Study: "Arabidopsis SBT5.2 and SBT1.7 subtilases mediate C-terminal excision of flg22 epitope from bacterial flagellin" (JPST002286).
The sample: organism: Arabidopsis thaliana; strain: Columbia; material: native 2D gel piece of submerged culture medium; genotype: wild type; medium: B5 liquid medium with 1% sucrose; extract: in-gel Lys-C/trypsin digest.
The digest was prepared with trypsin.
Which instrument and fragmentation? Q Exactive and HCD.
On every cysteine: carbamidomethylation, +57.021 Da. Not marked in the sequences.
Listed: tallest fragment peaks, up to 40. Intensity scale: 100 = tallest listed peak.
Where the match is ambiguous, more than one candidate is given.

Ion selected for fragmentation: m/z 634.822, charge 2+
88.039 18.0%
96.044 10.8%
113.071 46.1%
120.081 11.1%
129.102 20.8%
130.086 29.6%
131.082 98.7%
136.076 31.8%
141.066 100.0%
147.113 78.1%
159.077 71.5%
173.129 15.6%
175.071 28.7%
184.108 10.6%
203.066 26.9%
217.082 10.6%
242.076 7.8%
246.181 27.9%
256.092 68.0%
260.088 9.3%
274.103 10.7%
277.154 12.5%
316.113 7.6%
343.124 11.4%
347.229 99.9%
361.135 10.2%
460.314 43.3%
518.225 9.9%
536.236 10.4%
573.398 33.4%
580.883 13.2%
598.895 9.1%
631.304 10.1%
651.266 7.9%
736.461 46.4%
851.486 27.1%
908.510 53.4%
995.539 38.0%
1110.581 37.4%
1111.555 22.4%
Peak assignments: y1 +K at 147.113, y2 +V at 246.181, y3 +T at 347.229, y4 +I at 460.314, y5 +L at 573.398, y6 +Y at 736.461, y7 +D at 851.486, y8 +G at 908.510, y9 +S at 995.539, b2 +GT at 159.077, b3 +D at 274.103, b4 +S at 361.135, y1-H2O at 129.102, y1-NH3 at 130.086, b2-H2O at 141.066, b3-H2O at 256.092, b4-H2O at 343.124, a2 at 131.082, internal DS-CO at 175.071, internal DS at 203.066, internal TD at 217.082, internal DSG-H2O at 242.076, internal DSG at 260.088, internal YL at 277.154, imm(D) at 88.039, imm(Y) at 136.076
Assignment: GTDSGDYLITVK, 99%
Modified residues: none
Molecular formula: C55H89N13O21
Calculated mass: 1267.6296 Da
Intensity explained: 82%
Bonds covered: 10 of 11
Precursor neutral mass: 1267.629 Da